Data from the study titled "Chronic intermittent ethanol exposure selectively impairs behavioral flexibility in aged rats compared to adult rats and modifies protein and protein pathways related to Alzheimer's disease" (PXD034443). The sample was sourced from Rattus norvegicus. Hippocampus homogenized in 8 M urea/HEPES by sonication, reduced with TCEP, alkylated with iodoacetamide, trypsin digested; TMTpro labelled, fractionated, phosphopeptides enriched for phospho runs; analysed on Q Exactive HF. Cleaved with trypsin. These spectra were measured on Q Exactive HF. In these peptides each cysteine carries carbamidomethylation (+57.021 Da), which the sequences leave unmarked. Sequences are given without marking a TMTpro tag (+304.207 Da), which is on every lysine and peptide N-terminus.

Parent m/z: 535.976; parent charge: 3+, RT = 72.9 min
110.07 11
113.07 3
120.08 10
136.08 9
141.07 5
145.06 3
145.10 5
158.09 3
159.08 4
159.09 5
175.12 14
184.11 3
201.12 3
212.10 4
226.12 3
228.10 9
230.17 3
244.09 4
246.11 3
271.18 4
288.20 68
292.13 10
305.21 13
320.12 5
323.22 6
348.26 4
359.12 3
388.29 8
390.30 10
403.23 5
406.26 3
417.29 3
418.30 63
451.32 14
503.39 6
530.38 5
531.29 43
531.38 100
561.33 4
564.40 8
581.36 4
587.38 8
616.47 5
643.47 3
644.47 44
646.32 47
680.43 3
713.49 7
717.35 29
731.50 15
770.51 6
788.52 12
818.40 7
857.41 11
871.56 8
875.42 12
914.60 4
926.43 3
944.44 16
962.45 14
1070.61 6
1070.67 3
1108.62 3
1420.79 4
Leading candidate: LLLSGTADGADLR - secure
Modifications: only the fixed ones
Monoisotopic mass: 1604.9058 Da
Share of listed intensity explained: 78%
Bonds covered: 11 of 12
From protein: Ankyrin repeat domain-containing protein 17 (Ankrd17, A0A8I6AAR9)
Peak identities:
531.38 b2+
288.20 y2+
418.30 b1+
646.32 y6+
644.47 b3+
531.29 y5+
717.35 y7+
944.44 y10-H2O+
731.50 b4+
175.12 y1+
962.45 y10+
305.21 whole tag
788.52 b5+
875.42 y9+
857.41 y9-H2O+
390.30 a1+
228.10 int(SGT-H2O)
871.56 b6-H2O+
818.40 y8+
713.49 b4-H2O+
770.51 b5-H2O+
503.39 a2+
403.23 y3+
141.07 int(GT-H2O)
616.47 a3+
159.08 int(GT)
271.18 y2-NH3+
244.09 int(ADG)
158.09 y1-NH3+
201.12 int(LS)
145.06 int(SG)
359.12 int(DGAD)
246.11 int(SGT)